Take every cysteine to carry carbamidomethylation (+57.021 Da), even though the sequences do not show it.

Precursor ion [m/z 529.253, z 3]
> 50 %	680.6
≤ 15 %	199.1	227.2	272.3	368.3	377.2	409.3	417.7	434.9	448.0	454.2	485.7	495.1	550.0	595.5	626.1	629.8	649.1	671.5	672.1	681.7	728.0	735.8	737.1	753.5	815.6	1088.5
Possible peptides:
1. IITCTEDGTWHPR (prob. 0.99)
Modified residues: only the fixed ones
Calculated monoisotopic mass: 1584.7355 Da
Explained intensity: 85%
Backbone bonds with an ion: 7 of 12
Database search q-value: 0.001
Measured neutral mass: 1584.737 Da
Fragment ions: a2 at 199.1 | b2 at 227.2 | y2 at 272.3 | y6-H2O^2+ at 368.3 | y6^2+ at 377.2 | y3 at 409.3 | y11^3+ at 454.2 | y9^2+ at 550.0 | y10^2+ at 629.8 | y11-H2O^2+ at 671.5 | y11^2+ at 680.6 | y12^2+ at 737.1 | y6 at 753.5 | b7-H2O at 815.6

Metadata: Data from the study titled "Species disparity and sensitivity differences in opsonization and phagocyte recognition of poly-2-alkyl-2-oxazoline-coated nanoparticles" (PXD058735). Digestion of the proteins employed trypsin. The mass spectrometer used was LTQ Orbitrap, with CID as the fragmentation method. Fragment m/z values are accurate only to about 0.5.